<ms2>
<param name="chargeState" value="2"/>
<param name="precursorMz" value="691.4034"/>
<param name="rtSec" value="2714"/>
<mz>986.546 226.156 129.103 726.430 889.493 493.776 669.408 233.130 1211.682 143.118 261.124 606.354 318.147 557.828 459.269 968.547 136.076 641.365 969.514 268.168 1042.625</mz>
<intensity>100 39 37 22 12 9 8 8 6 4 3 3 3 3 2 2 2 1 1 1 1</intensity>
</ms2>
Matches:
#1 GIPKPYGPIINGR 99%
Chemical formula: C64H104N18O16; Mass error: +3.2 ppm; Matched intensity: 85%; Protein match: Protein-arginine deiminase type-1 (PADI1, Q9ULC6); Taxon: Homo sapiens
Labelled peaks: 136.076: immonium Y, 143.118: a2, 226.156: int. PK, 233.130: int. PY-CO, 261.124: int. PY, 268.168: b3, 318.147: int. PYG, 459.269: y4, 493.776: y9++, 557.828: y10++, 606.354: y11++, 641.365: int. PYGPII, 669.408: y6, 726.430: y7, 889.493: y8, 969.514: y9-NH3, 986.546: y9, 1211.682: y11

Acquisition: This sample is of Homo sapiens origin. Which fragmentation method? HCD.